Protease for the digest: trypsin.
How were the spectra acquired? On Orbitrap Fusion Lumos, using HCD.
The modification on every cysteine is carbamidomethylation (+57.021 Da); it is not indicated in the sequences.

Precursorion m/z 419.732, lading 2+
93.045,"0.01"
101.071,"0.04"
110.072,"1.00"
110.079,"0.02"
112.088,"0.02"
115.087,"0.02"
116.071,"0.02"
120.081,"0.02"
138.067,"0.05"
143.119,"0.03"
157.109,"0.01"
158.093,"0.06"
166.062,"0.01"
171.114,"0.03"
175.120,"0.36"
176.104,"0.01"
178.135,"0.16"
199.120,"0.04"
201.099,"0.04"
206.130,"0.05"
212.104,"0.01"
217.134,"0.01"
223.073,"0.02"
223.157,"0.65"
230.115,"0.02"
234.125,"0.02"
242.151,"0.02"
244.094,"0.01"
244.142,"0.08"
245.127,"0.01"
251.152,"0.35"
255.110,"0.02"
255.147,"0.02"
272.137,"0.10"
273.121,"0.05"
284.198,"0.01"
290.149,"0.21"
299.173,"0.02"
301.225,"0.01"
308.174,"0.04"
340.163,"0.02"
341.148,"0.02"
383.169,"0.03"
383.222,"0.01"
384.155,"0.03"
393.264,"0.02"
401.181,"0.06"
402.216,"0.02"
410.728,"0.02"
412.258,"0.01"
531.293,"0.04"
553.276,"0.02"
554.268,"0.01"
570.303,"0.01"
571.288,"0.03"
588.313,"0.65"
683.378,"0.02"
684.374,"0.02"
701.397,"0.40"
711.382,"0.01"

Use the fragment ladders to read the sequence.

Precursor m/z 419.732 at 2+ works out to 837.449 Da neutral mass.

y series, read from the C-terminus, beginning at water plus a proton (19.018):
y1 175.120: +156.102 = R
y2 290.149: +115.029 = tentatively D
y4 531.293: +241.144 = possibly L/I + Q
y5 588.313: +57.020 = G
y6 701.397: +113.084 = L/I
Whole peptide (MH+) minus the last y ion: 137.06 = H

b ladder (N-terminus first), start = proton (1.007):
b2 251.152: +250.145 = possibly H + L/I
b3 308.174: +57.022 = G

Putting the steps together: HLG{241.144}{115.029}R. This is not a full sequence. L stands for leucine or isoleucine, which have the same mass.

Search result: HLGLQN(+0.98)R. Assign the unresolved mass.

241.144 Da is LQ, whose residues add up to 241.143.
115.029 Da is N(+0.98), whose residues add up to 115.027.
The peptide's calculated mass is 837.446 Da.

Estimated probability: 0.99
Peak assignments:
imm. H: 110.072
a2: 223.157
y5: 588.313
y6: 701.397
y1: 175.120
b2: 251.152
y2: 290.149
y2-H2O: 272.137
y1-NH3: 158.093
y3-NH3: 401.181
y2-NH3: 273.121
imm. Q: 101.071
y4: 531.293
b3: 308.174
y5-NH3: 571.288
LG-CO internal: 143.119
LG internal: 171.114
GLQ internal: 299.173
imm. R-NH3: 112.088
y6-NH3: 684.374
parent-H2O^2: 410.728
LQ internal: 242.151
y1-H2O: 157.109
LGL internal: 284.198
QN(+0.98) internal: 244.094
LGLQ internal: 412.258